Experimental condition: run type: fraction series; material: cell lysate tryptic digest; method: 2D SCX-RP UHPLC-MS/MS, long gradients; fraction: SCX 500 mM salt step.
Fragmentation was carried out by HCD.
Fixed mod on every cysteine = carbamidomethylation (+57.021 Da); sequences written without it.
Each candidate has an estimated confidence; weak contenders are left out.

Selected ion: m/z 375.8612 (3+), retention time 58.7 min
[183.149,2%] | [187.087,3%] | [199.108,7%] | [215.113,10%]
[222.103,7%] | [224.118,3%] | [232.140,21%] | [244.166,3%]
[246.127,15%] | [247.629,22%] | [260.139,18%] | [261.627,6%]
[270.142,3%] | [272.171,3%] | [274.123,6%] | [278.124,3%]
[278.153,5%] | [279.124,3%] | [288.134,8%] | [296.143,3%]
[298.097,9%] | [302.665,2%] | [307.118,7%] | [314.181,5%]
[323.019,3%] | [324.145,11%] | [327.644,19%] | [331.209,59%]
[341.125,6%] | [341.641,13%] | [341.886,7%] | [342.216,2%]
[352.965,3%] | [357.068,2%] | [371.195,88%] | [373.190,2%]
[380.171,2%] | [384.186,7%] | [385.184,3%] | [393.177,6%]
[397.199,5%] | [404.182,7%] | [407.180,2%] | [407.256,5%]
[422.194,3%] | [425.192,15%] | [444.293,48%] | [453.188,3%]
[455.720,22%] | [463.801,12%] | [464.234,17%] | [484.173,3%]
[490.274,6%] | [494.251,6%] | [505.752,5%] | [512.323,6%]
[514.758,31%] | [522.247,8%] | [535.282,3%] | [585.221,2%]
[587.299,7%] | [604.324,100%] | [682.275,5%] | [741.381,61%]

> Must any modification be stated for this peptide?
No, none to report.

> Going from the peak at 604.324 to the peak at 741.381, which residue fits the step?
Between the peaks lies a gap of 137.057, matching histidine (H), for which the residue mass is 137.059.

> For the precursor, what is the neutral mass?
The value is 1124.562 Da, the product of (m/z − 1.00728) and 3.

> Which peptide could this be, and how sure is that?
PTWHCIVGR (0.99)

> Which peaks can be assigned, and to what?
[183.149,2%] [none] | [187.087,3%] [none] | [199.108,7%] [b_2] | [215.113,10%] [y_2-17]
[222.103,7%] [none] | [224.118,3%] [none] | [232.140,21%] [y_2] | [244.166,3%] [none]
[246.127,15%] [internal-CI-28] | [247.629,22%] [none] | [260.139,18%] [internal-TW-28] | [261.627,6%] [b_4(2+)]
[270.142,3%] [none] | [272.171,3%] [none] | [274.123,6%] [internal-CI] | [278.124,3%] [none]
[278.153,5%] [none] | [279.124,3%] [none] | [288.134,8%] [internal-TW] | [296.143,3%] [none]
[298.097,9%] [internal-HC] | [302.665,2%] [y_5(2+)] | [307.118,7%] [none] | [314.181,5%] [y_3-17]
[323.019,3%] [none] | [324.145,11%] [internal-WH] | [327.644,19%] [none] | [331.209,59%] [y_3]
[341.125,6%] [none] | [341.641,13%] [b_5(2+)] | [341.886,7%] [none] | [342.216,2%] [none]
[352.965,3%] [none] | [357.068,2%] [none] | [371.195,88%] [y_6(2+)] | [373.190,2%] [internal-CIV]
[380.171,2%] [none] | [384.186,7%] [none] | [385.184,3%] [b_3] | [393.177,6%] [none]
[397.199,5%] [none] | [404.182,7%] [none] | [407.180,2%] [internal-TWH-18] | [407.256,5%] [none]
[422.194,3%] [none] | [425.192,15%] [internal-TWH] | [444.293,48%] [y_4] | [453.188,3%] [none]
[455.720,22%] [y_7-17(2+)] | [463.801,12%] [none] | [464.234,17%] [y_7(2+)] | [484.173,3%] [internal-WHC]
[490.274,6%] [none] | [494.251,6%] [a_4] | [505.752,5%] [y_8-18(2+)] | [512.323,6%] [none]
[514.758,31%] [y_8(2+)] | [522.247,8%] [b_4] | [535.282,3%] [none] | [585.221,2%] [internal-TWHC]
[587.299,7%] [y_5-17] | [604.324,100%] [y_5] | [682.275,5%] [b_5] | [741.381,61%] [y_6]